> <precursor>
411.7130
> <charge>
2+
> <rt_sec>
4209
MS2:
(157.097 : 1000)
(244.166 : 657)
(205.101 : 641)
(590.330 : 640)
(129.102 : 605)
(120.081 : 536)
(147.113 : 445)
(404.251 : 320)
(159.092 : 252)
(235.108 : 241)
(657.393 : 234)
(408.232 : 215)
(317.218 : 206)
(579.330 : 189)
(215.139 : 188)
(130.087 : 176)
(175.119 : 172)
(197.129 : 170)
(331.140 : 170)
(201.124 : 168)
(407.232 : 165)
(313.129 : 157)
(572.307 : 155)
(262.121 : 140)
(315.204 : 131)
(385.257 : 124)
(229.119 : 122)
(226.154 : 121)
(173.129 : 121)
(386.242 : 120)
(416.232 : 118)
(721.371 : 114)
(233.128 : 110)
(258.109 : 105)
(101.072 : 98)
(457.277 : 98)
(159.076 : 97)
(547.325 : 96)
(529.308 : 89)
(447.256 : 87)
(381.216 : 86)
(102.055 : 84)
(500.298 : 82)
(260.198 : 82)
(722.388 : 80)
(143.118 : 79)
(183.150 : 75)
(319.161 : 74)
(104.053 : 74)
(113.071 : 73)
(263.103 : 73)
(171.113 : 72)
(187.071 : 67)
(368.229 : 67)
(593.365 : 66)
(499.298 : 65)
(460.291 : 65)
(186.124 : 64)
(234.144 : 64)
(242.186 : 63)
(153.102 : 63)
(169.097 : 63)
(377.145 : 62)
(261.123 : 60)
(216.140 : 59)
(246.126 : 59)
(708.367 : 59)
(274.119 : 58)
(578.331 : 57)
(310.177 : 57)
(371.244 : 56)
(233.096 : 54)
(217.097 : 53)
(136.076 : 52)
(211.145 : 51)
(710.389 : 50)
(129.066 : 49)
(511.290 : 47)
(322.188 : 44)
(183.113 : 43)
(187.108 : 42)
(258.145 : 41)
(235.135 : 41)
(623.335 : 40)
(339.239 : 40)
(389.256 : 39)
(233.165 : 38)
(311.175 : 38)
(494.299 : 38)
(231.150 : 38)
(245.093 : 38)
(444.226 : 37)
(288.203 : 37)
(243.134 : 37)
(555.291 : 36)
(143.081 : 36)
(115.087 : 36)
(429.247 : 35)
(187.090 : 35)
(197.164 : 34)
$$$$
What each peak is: 104.053 Imm-M | 129.102 y1-H2O | 130.087 y1-NH3 | 147.113 y1 | 159.092 Imm-W | 205.101 a2 | 233.096 b2 | 242.186 y2-H2O | 258.145 internal SGL | 260.198 y2 | 313.129 internal WSG-H2O | 317.218 y3 | 331.140 internal WSG | 386.242 y4-H2O | 404.251 y4 | 444.226 internal WSGL | 590.330 y5 | 721.371 y6
Candidate peptides:
  TMWSGLK - 99%
Modifications: none
Monoisotopic mass: 821.4106 Da
Precursor error: +1.1 ppm
Explained intensity: 33%
Backbone bonds with an ion: 6 of 6
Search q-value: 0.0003
Stretches of unproven order: none

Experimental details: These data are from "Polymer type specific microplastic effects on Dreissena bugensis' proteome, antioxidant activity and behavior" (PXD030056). Source organism: Dreissena rostriformis bugensis. Sample conditions: material: digestive gland. Proteolytic enzyme: trypsin. MS used: Q Exactive HF-X.